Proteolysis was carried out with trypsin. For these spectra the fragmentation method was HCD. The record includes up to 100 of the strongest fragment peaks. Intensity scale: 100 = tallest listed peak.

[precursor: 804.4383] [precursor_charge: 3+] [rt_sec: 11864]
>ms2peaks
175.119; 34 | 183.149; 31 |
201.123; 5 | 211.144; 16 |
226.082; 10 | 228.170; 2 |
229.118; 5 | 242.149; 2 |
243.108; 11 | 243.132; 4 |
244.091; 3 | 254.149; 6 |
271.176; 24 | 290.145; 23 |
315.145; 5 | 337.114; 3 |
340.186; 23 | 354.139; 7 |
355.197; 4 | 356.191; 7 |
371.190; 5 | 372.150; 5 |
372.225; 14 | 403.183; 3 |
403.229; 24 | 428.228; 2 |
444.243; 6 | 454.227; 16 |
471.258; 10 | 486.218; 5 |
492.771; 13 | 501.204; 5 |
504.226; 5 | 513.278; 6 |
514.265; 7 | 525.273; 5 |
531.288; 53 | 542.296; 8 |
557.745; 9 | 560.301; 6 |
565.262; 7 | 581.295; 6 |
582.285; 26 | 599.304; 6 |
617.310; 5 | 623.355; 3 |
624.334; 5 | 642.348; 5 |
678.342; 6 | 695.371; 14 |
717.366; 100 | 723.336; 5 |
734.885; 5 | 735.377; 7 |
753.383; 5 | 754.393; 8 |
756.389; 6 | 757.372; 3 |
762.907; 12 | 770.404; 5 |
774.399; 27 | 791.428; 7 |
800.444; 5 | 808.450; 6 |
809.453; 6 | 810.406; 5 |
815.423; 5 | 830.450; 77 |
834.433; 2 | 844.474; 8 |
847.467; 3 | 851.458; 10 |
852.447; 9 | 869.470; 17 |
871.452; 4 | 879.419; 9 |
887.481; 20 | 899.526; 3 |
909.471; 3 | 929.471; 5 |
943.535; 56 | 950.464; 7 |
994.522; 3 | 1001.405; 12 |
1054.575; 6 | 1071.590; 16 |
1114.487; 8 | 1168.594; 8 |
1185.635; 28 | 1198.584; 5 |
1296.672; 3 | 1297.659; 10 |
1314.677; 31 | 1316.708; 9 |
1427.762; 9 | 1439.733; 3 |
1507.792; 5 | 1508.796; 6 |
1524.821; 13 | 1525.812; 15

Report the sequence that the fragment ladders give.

The 3+ precursor at m/z 804.4383 corresponds to a neutral mass of 2410.293 Da.

y series read C-terminus first; origin at water plus a proton (19.018):
y1 175.119: +156.101 = R
y2 290.145: +115.026 = D
y3 403.229: +113.084 = L/I
y4 531.288: +128.059 = Q
y5 717.366: +186.078 = W
y6 830.450: +113.084 = L/I
y7 943.535: +113.085 = L/I
y8 1071.590: +128.055 = Q
y9 1185.635: +114.045 = N
y10 1314.677: +129.042 = E
y11 1427.762: +113.085 = L/I
y12 1524.821: +97.059 = P
From the final y ion to the whole peptide (MH+): 886.48 = residues left unassigned

With a proton (1.007) as the starting point, the b ladder from the N-terminus reads:
b? 271.176: +270.169 = residues left unassigned
b? 372.225: +101.049 = T
b? 560.301: +188.076 = possibly G + M, or S + T
b? 774.399: +214.098 = possibly D + V
b? 887.481: +113.082 = L/I

Reading, N- to C-terminus: <gap 270.169>T<gap 188.076><gap 214.098>LPLENQLLWQLDR (unresolved stretches are given as masses). Mass does not tell L from I, so L stands for either.

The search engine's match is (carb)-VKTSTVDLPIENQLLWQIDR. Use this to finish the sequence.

- (carb)-VK: calculated 270.169, observed 270.169
- ST: calculated 188.080, observed 188.076
- VD: calculated 214.095, observed 214.098
The peptide's calculated mass is 2410.286 Da.

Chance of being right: 0.99
Explained peaks:
| m/z | ion |
|---|---|
| 175.119 | y1 |
| 183.149 | int. LP-CO |
| 201.123 | int. TV |
| 211.144 | int. LP |
| 226.082 | int. EN-H2O |
| 229.118 | int. DL |
| 242.149 | int. QL |
| 243.108 | int. NQ |
| 243.132 | int. IE |
| 244.091 | int. EN |
| 254.149 | b2-NH3 |
| 271.176 | b2 |
| 290.145 | y2 |
| 315.145 | int. WQ |
| 340.186 | int. PIE |
| 354.139 | int. ENQ-H2O |
| 355.197 | b3-NH3 |
| 356.191 | int. NQL |
| 372.150 | int. ENQ |
| 372.225 | b3 |
| 403.183 | int. STVD |
| 403.229 | y3 |
| 428.228 | int. LWQ |
| 444.243 | b8++ |
| 454.227 | int. PIEN |
| 492.771 | b9++ |
| 513.278 | y4-H2O |
| 514.265 | y4-NH3 |
| 531.288 | y4 |
| 542.296 | b5-H2O |
| 560.301 | b5 |
| 582.285 | int. PIENQ |
| 642.348 | b6-NH3 |
| 695.371 | int. PIENQL |
| 717.366 | y5 |
| 734.885 | b13++ |
| 754.393 | y12-NH3++ |
| 756.389 | b7-H2O |
| 757.372 | b7-NH3 |
| 762.907 | y12++ |
| 774.399 | b7 |
| 791.428 | b14++ |
| 830.450 | y6 |
| 869.470 | b8-H2O |
| 887.481 | b8 |
| 943.535 | y7 |
| 1054.575 | y8-NH3 |
| 1071.590 | y8 |
| 1185.635 | y9 |
| 1296.672 | y10-H2O |
| 1297.659 | y10-NH3 |
| 1314.677 | y10 |
| 1427.762 | y11 |
| 1507.792 | y12-NH3 |
| 1508.796 | y12-NH3 13C |
| 1524.821 | y12 |
| 1525.812 | y12 13C |